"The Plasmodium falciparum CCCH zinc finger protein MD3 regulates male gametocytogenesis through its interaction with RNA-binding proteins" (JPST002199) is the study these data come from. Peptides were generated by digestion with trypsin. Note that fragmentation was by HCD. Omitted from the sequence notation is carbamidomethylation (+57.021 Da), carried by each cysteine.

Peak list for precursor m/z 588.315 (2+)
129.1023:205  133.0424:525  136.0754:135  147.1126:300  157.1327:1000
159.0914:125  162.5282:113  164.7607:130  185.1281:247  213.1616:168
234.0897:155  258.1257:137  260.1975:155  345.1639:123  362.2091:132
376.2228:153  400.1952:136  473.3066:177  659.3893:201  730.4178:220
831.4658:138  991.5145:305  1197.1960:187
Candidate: AICTAWNVLK (confidence 0.99)
PTMs: only the fixed ones | Calculated monoisotopic mass: 1174.6169 Da | Bonds covered: 7 of 9 | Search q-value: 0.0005 | Observed mass: 1174.615 Da
Peak labels:
129.1023:205 [y1-H2O]  133.0424:525 [imm C(cam)]  136.0754:135 [n/a]  147.1126:300 [y1]  157.1327:1000 [a2]
159.0914:125 [imm W]  162.5282:113 [n/a]  164.7607:130 [n/a]  185.1281:247 [b2]  213.1616:168 [internal VL]
234.0897:155 [n/a]  258.1257:137 [internal AW]  260.1975:155 [y2]  345.1639:123 [b3]  362.2091:132 [n/a]
376.2228:153 [n/a]  400.1952:136 [internal WNV]  473.3066:177 [y4]  659.3893:201 [y5]  730.4178:220 [y6]
831.4658:138 [y7]  991.5145:305 [y8]  1197.1960:187 [n/a]